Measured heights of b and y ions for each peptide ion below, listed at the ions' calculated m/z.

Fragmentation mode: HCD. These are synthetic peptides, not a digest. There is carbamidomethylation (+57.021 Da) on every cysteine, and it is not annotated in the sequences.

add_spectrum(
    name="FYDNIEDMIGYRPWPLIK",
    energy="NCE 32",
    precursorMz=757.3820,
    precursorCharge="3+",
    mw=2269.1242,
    mass=np.array([147.113, 260.197, 311.139, 373.281, 426.166, 455.287, 470.334, 536.819, 540.209, 565.329, 621.872, 653.293, 656.413, 687.392, 744.905, 753.466, 809.427, 865.969, 909.567, 922.990, 980.503, 1062.035, 1062.517, 1072.630, 1129.652, 1242.736, 1373.776, 1488.803, 1617.846]),
    I=np.array([72, 73, 62, 4, 40, 2, 76, 2, 16, 20, 13, 11, 2, 45, 41, 17, 100, 35, 12, 31, 83, 16, 23, 9, 68, 25, 11, 17, 16]),
    ion=["y1", "y2", "b2", "y3", "b3", "y7++", "y4", "y8++", "b4", "y9++", "y10++", "b5", "y5", "y11++", "y12++", "y6", "y13++", "y14++", "y7", "y15++", "y16++", "y17++", "b17++", "y8", "y9", "y10", "y11", "y12", "y13"]
)

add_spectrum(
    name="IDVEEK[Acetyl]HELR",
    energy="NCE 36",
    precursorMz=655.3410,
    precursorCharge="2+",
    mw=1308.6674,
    mass=np.array([175.119, 229.118, 288.203, 328.187, 362.709, 417.246, 427.230, 457.229, 491.751, 541.285, 554.305, 598.799, 724.410, 853.453, 982.495, 1081.564, 1196.591]),
    I=np.array([29, 84, 50, 12, 10, 33, 4, 4, 16, 33, 71, 21, 68, 88, 100, 48, 56]),
    ion=["y1", "b2", "y2", "b3", "y5++", "y3", "y6++", "b4", "y7++", "y8++", "y4", "y9++", "y5", "y6", "y7", "y8", "y9"]
)

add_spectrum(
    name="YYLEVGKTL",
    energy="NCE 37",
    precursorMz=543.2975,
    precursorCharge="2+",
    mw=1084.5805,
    mass=np.array([132.102, 233.150, 327.134, 361.245, 418.266, 440.218, 517.334, 569.261, 646.377, 759.461, 922.524]),
    I=np.array([21, 34, 100, 32, 52, 11, 41, 5, 26, 33, 4]),
    ion=["y1", "y2", "b2", "y3", "y4", "b3", "y5", "b4", "y6", "y7", "y8"]
)

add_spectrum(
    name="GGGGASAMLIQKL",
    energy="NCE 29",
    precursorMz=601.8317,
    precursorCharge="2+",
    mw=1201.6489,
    mass=np.array([229.093, 260.197, 300.130, 387.162, 388.255, 458.199, 501.340, 589.240, 614.424, 702.324, 745.464, 816.501, 903.533, 974.570]),
    I=np.array([23, 59, 37, 12, 32, 15, 45, 18, 17, 19, 59, 46, 100, 14]),
    ion=["b4", "y2", "b5", "b6", "y3", "b7", "y4", "b8", "y5", "b9", "y6", "y7", "y8", "y9"]
)

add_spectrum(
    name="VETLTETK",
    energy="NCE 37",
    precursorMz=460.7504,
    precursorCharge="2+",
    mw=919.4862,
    mass=np.array([147.113, 229.118, 248.160, 377.203, 478.251, 591.335, 692.383, 821.425]),
    I=np.array([21, 56, 100, 20, 84, 25, 62, 29]),
    ion=["y1", "b2", "y2", "y3", "y4", "y5", "y6", "y7"]
)

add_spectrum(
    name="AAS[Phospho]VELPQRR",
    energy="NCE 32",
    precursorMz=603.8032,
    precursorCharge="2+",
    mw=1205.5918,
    mass=np.array([143.081, 175.119, 335.211, 399.733, 449.267, 538.191, 556.331, 568.285, 669.415, 798.458, 897.526]),
    I=np.array([7, 100, 94, 25, 67, 4, 61, 4, 20, 17, 6]),
    ion=["b2", "y1", "y5++", "y6++", "y7++", "b5", "y4", "y9++", "y5", "y6", "y7"]
)

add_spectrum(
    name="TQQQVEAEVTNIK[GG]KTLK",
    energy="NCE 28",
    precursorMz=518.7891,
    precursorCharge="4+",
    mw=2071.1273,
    mass=np.array([147.113, 230.114, 260.197, 358.172, 361.245, 453.605, 479.806, 486.231, 489.340, 530.330, 579.864, 585.299, 644.385, 679.904, 714.342, 731.477, 744.425, 785.379, 793.959, 844.561, 914.421, 958.604, 1059.652]),
    I=np.array([4, 6, 1, 8, 2, 3, 3, 47, 2, 22, 32, 24, 36, 100, 8, 5, 55, 2, 4, 2, 1, 3, 3]),
    ion=["y1", "b2", "y2", "b3", "y3", "y11+++", "y7++", "b4", "y4", "y8++", "y9++", "b5", "y10++", "y11++", "b6", "y5", "y12++", "b7", "y13++", "y6", "b8", "y7", "y8"]
)

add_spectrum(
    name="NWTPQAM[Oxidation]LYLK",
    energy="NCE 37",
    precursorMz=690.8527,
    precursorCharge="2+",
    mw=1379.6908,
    mass=np.array([147.113, 260.197, 301.130, 402.177, 423.260, 490.268, 536.344, 683.380, 754.417, 882.475, 979.528, 1080.576]),
    I=np.array([24, 21, 100, 27, 23, 23, 21, 10, 21, 12, 50, 12]),
    ion=["y1", "y2", "b2", "b3", "y3", "y8++", "y4", "y5", "y6", "y7", "y8", "y9"]
)

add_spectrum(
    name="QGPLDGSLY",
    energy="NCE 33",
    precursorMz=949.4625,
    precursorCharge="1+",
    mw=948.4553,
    mass=np.array([182.081, 186.087, 283.140, 295.165, 396.224, 511.251, 568.273, 655.305, 764.383, 768.389, 821.404]),
    I=np.array([24, 18, 62, 21, 24, 47, 18, 32, 100, 32, 18]),
    ion=["y1", "b2", "b3", "y2", "b4", "b5", "b6", "b7", "y7", "b8", "y8"]
)

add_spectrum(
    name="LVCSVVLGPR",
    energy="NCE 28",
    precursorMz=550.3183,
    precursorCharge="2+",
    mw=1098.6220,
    mass=np.array([213.160, 272.172, 329.193, 373.190, 442.277, 444.242, 460.222, 493.776, 541.346, 559.291, 640.414, 658.359, 727.446, 887.477, 986.545]),
    I=np.array([23, 3, 19, 9, 14, 30, 2, 7, 24, 4, 12, 2, 33, 100, 3]),
    ion=["b2", "y2", "y3", "b3", "y4", "y8++", "b4", "y9++", "y5", "b5", "y6", "b6", "y7", "y8", "y9"]
)

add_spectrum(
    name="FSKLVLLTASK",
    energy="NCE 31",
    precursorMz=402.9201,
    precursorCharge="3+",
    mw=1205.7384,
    mass=np.array([147.113, 203.618, 234.145, 235.108, 260.160, 305.182, 344.723, 363.203, 406.230, 476.287, 486.826, 519.314, 575.355, 632.398, 688.439, 731.466, 844.550]),
    I=np.array([22, 3, 65, 5, 3, 42, 2, 11, 100, 30, 3, 60, 50, 18, 33, 6, 7]),
    ion=["y1", "y4++", "y2", "b2", "y5++", "y3", "b6++", "b3", "y4", "b4", "y9++", "y5", "b5", "y6", "b6", "y7", "y8"]
)

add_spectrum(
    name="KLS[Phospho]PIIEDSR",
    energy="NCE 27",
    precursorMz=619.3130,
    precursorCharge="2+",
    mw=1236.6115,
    mass=np.array([242.186, 262.151, 409.185, 619.321, 829.441, 976.475, 996.440]),
    I=np.array([3, 10, 2, 100, 11, 5, 1]),
    ion=["b2", "y2", "b3", "b5", "y7", "b8", "y8"]
)

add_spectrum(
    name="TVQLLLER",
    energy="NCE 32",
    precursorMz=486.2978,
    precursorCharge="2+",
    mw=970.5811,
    mass=np.array([175.119, 201.123, 304.162, 329.182, 417.246, 530.330, 643.414, 771.472]),
    I=np.array([58, 27, 13, 18, 28, 48, 64, 100]),
    ion=["y1", "b2", "y2", "b3", "y3", "y4", "y5", "y6"]
)

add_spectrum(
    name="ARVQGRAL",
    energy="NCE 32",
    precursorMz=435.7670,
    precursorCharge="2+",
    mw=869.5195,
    mass=np.array([132.102, 203.139, 228.146, 327.214, 334.701, 370.220, 400.248, 416.262, 455.272, 512.294, 544.320, 643.389]),
    I=np.array([29, 21, 17, 8, 50, 8, 12, 33, 21, 17, 54, 100]),
    ion=["y1", "y2", "b2", "b3", "b6++", "b7++", "y7++", "y4", "b4", "b5", "y5", "y6"]
)